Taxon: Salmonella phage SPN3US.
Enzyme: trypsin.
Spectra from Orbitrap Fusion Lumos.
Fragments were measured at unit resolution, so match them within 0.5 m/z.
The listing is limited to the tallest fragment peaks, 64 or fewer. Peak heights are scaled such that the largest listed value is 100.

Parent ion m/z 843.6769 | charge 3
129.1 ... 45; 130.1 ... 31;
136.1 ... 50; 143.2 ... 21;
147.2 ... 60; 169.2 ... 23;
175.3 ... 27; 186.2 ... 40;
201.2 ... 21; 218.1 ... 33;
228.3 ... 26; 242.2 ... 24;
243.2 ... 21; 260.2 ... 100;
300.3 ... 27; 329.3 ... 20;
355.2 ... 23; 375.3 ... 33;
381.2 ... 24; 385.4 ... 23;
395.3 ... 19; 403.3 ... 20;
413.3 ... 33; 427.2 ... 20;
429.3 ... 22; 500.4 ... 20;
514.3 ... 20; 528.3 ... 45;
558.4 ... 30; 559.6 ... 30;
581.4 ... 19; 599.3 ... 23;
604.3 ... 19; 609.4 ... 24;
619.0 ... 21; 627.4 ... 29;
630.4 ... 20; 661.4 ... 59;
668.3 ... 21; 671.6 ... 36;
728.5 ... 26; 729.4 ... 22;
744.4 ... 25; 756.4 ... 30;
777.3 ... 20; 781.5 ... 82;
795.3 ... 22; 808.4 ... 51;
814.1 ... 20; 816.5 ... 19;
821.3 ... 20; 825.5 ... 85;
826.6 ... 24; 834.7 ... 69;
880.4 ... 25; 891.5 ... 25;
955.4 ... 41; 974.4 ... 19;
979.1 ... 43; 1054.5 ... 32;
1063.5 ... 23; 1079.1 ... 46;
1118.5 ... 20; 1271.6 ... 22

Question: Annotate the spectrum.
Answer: 129.1 y1-H2O | 136.1 imm(Y) | 147.2 y1 | 169.2 b2-NH3 | 186.2 b2 | 242.2 y2-H2O | 260.2 y2 | 375.3 y3 | 403.3 b4 | 604.3 y5 | 661.4 y6 | 668.3 y11++ | 744.4 y13-H2O++ | 777.3 b8-H2O | 795.3 b8 | 808.4 y7 | 955.4 y8 | 1063.5 b12-H2O | 1118.5 y9

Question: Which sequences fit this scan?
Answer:
* GQGC(+57.02)YATGAGTGIGC(+57.02)YM(+15.99)M(+15.99)GNDDLK | 99%

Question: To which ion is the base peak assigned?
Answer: m/z 260.2 is due to y2, that is, the last 2 residues (LK), charge 1+.

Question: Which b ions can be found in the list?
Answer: b2, b4 and b8.

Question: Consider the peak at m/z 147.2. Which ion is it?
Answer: m/z 147.2 represents y1, namely the last residue (K), charge 1+.